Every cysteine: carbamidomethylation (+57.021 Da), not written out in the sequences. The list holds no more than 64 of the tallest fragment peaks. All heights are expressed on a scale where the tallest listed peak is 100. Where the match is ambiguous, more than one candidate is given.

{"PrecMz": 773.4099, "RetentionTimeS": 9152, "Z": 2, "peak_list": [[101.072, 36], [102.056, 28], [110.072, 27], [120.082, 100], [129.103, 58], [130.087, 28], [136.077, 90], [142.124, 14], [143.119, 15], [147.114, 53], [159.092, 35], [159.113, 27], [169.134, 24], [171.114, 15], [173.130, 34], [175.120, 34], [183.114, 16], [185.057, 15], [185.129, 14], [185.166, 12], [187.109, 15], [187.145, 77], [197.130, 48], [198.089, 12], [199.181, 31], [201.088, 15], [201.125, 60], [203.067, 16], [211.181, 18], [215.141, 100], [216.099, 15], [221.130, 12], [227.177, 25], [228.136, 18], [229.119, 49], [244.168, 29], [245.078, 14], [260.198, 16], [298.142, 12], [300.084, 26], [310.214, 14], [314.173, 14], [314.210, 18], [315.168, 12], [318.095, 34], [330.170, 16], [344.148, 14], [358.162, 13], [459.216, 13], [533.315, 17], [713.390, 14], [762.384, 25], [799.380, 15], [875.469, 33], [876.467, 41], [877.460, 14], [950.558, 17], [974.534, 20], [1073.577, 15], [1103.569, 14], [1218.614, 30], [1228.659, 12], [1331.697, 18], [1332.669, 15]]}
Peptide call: ITIDEVLNDSWLK (fairly high, 90%)
Explained intensity: 39%
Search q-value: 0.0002
Residues whose order the peaks leave open: I1-T2, N8-D9, S10-W11
Peak identities: y1 (147.114), y2 (260.198), y4 (533.315), y6 (762.384), y7 (875.469), y8 (974.534), y9 (1103.569), y10 (1218.614), y11 (1331.697), b2 (215.141), y1-18 (129.103), y1-17 (130.087), b2-18 (197.130), b3-18 (310.214), a2 (187.145), int TID (330.170), int DEV (344.148), int IDE (358.162), int TIDE (459.216), immonium E (102.056), immonium W (159.092)

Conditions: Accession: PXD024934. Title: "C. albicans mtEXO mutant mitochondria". Source organism: Candida albicans. Recorded for this sample: material: isolated mitochondria; extract: FASP trypsin digest. Cleaved with trypsin. Fragmentation: HCD; instrument: LTQ Orbitrap Elite.